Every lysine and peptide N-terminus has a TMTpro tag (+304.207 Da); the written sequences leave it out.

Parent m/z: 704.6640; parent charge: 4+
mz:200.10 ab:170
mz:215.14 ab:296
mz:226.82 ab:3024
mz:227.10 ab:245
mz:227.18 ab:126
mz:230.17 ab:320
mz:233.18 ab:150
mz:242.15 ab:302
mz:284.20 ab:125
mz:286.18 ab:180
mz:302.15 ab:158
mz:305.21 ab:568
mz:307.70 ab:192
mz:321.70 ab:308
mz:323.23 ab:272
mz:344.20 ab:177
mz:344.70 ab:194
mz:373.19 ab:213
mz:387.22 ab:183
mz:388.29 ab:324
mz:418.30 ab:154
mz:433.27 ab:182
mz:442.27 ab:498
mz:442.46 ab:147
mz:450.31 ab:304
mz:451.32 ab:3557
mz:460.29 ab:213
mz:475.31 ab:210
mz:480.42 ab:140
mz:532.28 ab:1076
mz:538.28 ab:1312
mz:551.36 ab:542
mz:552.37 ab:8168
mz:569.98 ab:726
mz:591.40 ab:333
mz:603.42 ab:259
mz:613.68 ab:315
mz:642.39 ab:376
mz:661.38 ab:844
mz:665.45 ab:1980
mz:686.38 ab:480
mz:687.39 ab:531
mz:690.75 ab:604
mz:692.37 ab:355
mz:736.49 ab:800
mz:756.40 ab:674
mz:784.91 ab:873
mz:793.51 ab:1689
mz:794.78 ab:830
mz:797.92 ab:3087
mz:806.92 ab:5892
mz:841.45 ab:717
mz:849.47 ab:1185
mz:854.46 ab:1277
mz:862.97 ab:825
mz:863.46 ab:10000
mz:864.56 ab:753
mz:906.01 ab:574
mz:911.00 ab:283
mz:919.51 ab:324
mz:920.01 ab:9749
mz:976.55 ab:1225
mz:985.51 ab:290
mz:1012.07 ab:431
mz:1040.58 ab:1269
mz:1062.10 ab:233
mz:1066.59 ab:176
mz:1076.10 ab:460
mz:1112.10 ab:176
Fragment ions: y1 (451.32), y2 (552.37), y3 (665.45), y4 (736.49), y5 (793.51), b1 (442.27), b3 (642.39), b3(2+) (321.70), b4(2+) (387.22), b6 (985.51), b9(2+) (692.37), b11(2+) (756.40), b12(2+) (806.92), b12(3+) (538.28), b13(2+) (863.46), b14(2+) (920.01), b14(3+) (613.68), b15(2+) (976.55), b16(2+) (1012.07), b17(2+) (1040.58), b18(2+) (1076.10), b12-18(2+) (797.92), b13-18(2+) (854.46), b14-18(2+) (911.00), int AGA (200.10), int TL (215.14), int LL (227.18), int IAG (242.15), int AIT (286.18), intact tag (305.21)
Putative IDs:
1. HSIMPDRIEAGTLLIAGAITK	99%
Mods: only the fixed ones
Calculated monoisotopic mass: 2814.6287 Da
Bonds covered: 15 of 20
Source protein: UDP-N-acetylglucosamine 1-carboxyvinyltransferase (murA, Q6MRK7)
Location: 223-243
Protein's organism: Bdellovibrio bacteriovorus
Order not fixed by the main ion series: S2-I3, P5-D6, R7-E9, A10-G11

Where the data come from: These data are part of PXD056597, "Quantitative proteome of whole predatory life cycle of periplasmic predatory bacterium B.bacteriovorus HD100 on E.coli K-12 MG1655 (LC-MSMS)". Organism: Bdellovibrio bacteriovorus HD100. The sample: strain: HD100 and K-12 MG1655; material: cell pellet; genotype: wild type; medium: Ca/HEPES buffer. The proteins underwent trypsin digestion. Instrument = Orbitrap Fusion Lumos.